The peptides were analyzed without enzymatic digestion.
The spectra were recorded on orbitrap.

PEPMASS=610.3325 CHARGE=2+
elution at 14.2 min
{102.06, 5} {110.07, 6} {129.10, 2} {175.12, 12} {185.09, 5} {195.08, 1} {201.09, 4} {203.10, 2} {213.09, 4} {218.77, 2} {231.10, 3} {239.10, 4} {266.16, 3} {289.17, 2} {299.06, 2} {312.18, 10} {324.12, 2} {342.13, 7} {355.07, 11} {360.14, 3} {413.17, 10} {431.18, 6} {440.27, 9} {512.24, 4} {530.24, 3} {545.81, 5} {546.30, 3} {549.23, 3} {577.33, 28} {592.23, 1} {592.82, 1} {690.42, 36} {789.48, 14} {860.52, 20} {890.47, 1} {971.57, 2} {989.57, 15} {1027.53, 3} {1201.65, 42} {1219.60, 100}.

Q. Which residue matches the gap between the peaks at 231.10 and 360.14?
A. A gap of 129.04 fits glutamate (E), residue mass 129.04.

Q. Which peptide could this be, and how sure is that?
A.
#1 ETEAVIHKHR - 0.99

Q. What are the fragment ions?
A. 102.06 -> a1, 110.07 -> H immonium, 175.12 -> y1, 201.09 -> int. EA, 203.10 -> a2, 213.09 -> b2-H2O, 231.10 -> b2, 266.16 -> int. HK, 312.18 -> y2, 342.13 -> b3-H2O, 360.14 -> b3, 413.17 -> b4-H2O, 431.18 -> b4, 440.27 -> y3, 512.24 -> b5-H2O, 530.24 -> b5, 545.81 -> y9(2+), 577.33 -> y4, 690.42 -> y5, 789.48 -> y6, 860.52 -> y7, 890.47 -> b8-H2O, 989.57 -> y8, 1027.53 -> b9-H2O